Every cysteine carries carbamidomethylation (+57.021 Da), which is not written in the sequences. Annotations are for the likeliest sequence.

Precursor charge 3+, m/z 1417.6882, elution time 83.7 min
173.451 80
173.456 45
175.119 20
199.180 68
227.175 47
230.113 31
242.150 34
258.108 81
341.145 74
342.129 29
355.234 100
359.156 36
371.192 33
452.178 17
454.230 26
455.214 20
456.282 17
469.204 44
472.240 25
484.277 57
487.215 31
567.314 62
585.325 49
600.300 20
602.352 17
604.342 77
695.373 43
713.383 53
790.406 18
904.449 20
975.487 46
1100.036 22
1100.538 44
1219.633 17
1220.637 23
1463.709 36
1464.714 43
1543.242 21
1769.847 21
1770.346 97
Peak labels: b3 (355.234), QE internal (258.108), y6 (604.342), QPD internal (341.145), a2 (199.180), b5-H2O (567.314), b4 (484.277), b6 (713.383), b5 (585.325), b2 (227.175), y10 (975.487), b6-H2O (695.373), y14+i (1464.714), y14 (1463.709), QET internal (359.156), IQ internal (242.150), IQE internal (371.192), QETQ internal (487.215), TQ internal (230.113), PDE internal (342.129), IQET internal (472.240), y33^2 (1769.847), PDEI internal (455.214), y1 (175.119), y9 (904.449), y8 (790.406), a4 (456.282)
Suggested sequence: IIQETQPDEIYNLAAMSHVAVSFETPEYVANADGTGTLR
Certainty: 90%
PTMs: none
Monoisotopic mass: 4250.0478 Da
Precursor error: -1.2 ppm
Share of listed intensity explained: 71%
Backbone bonds with an ion: 11 of 38
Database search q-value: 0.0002

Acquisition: Species listed for the study: Sulfurospirillum multivorans and Sulfurospirillum cavolei NBRC 109482. Sample conditions: material: cells; extract: crude extract, short SDS gel cleanup. Peptides were produced with trypsin as the protease. Peptides were fragmented with HCD and the spectra were recorded on Orbitrap Fusion.